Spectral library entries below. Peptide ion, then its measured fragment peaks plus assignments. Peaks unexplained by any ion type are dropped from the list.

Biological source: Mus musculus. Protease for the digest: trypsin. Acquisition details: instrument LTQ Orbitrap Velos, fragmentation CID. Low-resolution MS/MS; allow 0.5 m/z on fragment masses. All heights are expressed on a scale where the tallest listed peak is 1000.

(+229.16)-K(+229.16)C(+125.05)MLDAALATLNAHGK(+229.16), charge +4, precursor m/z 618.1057
(285.73, 410) (y3^2)
(376.26, 333) (y1)
(433.29, 1000) (y2)
(434.40, 232) (y2 isotope)
(570.33, 595) (y3)
(587.73, 448) (b5^2)
(659.03, 638) (b7^2)
(679.84, 252) (b14^3)
(715.46, 631) (b8^2)
(750.91, 771) (b9^2)
(801.52, 590) (b10^2)
(915.16, 462) (b12^2)
(950.67, 676) (b13^2)
Probability correct: 0.99

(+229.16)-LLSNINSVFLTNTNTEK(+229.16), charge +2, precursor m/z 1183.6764
(376.37, 237) (y1)
(657.42, 546) (b4)
(770.52, 499) (b5)
(771.53, 227) (b5 isotope)
(884.49, 319) (b6)
(935.46, 395) (y6)
(936.47, 241) (y6 isotope)
(971.50, 410) (b7)
(1036.48, 809) (y7)
(1037.48, 543) (y7 isotope)
(1052.67, 284) (b8-H2O)
(1053.57, 335) (b8-NH3)
(1070.60, 731) (b8)
(1149.59, 507) (y8)
(1175.65, 626) (p-NH3^2)
(1217.63, 606) (b9)
(1218.74, 446) (b9 isotope)
(1296.62, 1000) (y9)
(1330.78, 423) (b10)
(1395.64, 321) (y10)
(1396.71, 304) (y10 isotope)
(1431.72, 203) (b11)
(1482.71, 287) (y11)
(1596.73, 488) (y12)
Probability correct: 0.99